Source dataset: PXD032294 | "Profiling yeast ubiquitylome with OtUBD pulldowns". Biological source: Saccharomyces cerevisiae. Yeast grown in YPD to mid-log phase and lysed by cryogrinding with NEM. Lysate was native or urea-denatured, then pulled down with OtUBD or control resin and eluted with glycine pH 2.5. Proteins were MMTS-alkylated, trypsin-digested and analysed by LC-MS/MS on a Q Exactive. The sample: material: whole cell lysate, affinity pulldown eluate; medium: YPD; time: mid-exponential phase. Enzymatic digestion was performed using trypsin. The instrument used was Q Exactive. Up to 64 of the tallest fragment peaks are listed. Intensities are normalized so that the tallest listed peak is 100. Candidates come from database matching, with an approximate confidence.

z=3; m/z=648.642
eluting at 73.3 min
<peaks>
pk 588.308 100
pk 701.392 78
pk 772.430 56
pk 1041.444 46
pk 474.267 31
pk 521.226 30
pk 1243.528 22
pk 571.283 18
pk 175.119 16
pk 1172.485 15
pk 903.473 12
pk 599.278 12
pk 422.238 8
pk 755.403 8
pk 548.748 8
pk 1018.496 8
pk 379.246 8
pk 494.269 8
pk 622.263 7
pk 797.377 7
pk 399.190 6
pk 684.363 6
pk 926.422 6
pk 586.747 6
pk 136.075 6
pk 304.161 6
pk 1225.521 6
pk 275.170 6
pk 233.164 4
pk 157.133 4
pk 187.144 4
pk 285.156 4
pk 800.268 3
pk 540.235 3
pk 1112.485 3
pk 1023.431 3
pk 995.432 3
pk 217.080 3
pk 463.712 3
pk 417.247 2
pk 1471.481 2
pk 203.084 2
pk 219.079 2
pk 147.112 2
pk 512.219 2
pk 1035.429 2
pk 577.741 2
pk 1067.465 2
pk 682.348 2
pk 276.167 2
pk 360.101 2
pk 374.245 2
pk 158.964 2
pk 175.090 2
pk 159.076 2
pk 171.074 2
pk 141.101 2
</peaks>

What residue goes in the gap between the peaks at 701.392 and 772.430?
It works out to 71.038, which fits alanine (A) (residue mass 71.037).

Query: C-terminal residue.
R, that is, arginine.

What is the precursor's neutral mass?
M = (m/z − 1.00728) × 3 = 1942.904 Da.

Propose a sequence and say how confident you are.
KIHDTSDEDMAINGLER
Estimated confidence: 0.99

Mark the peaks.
[(588.31, "y5+"), (701.39, "y6+"), (772.43, "y7+"), (1041.44, "b9+"), (474.27, "y4+"), (521.23, "b9++"), (1243.53, "b11+"), (571.28, "y5-NH3+"), (175.12, "y1+"), (1172.49, "b10+"), (903.47, "y8+"), (755.40, "y7-NH3+"), (1018.50, "y9+"), (379.25, "b3+"), (494.27, "b4+"), (622.26, "b11++"), (797.38, "b7+"), (399.19, "b7++"), (684.36, "y6-NH3+"), (926.42, "b8+"), (586.75, "b10++"), (304.16, "y2+"), (1225.52, "b11-H2O+"), (285.16, "ING internal"), (1023.43, "b9-H2O+"), (217.08, "DT internal"), (463.71, "b8++"), (417.25, "y3+"), (203.08, "MA internal"), (512.22, "b9-H2O++"), (577.74, "b10-H2O++"), (682.35, "b6+"), (360.10, "DED internal"), (175.09, "MA-CO internal")]

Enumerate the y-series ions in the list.
y1, y2, y3, y4, y5, y6, y7, y8 and y9.